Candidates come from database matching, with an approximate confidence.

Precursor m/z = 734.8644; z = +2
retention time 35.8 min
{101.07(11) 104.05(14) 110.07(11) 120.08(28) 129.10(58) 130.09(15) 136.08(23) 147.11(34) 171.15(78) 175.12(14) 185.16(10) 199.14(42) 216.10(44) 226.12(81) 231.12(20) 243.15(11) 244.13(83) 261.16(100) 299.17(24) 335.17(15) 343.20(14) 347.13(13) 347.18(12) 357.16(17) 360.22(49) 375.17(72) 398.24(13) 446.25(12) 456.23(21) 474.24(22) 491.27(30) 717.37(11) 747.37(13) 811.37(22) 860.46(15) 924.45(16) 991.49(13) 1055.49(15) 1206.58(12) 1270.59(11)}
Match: VVSQMLTLM[+15.9949]DGMK
Confidence: 0.98
Mods: oxidation on M9
Elemental formula: C61H109N15O20S3
Matched intensity: 36%
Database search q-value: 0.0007
Residues whose order the peaks leave open: S3-Q4, T7-D10, G11-M12
Fragment assignments:
* 101.07 = Imm-Q
* 104.05 = Imm-M
* 129.10 = y1-H2O
* 130.09 = y1-NH3
* 147.11 = y1
* 171.15 = a2
* 199.14 = b2
* 335.17 = y3
* 474.24 = QMLT internal
* 747.37 = y7-CH4SO
* 811.37 = y7
* 860.46 = y8-CH4SO
* 924.45 = y8
* 991.49 = y9-CH4SO
* 1055.49 = y9
* 1206.58 = y11-CH4SO
* 1270.59 = y11

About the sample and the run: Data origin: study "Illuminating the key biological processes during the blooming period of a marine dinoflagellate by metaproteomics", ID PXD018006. Sample from Prorocentrum donghaiense. Sample conditions: material: cells (field phytoplankton); setting: coastal sea, dinoflagellate bloom area; extract: tryptic peptides, high-pH reversed-phase fraction. Proteolytic enzyme: trypsin. Fragment spectra were generated by HCD and measured on Q Exactive HF.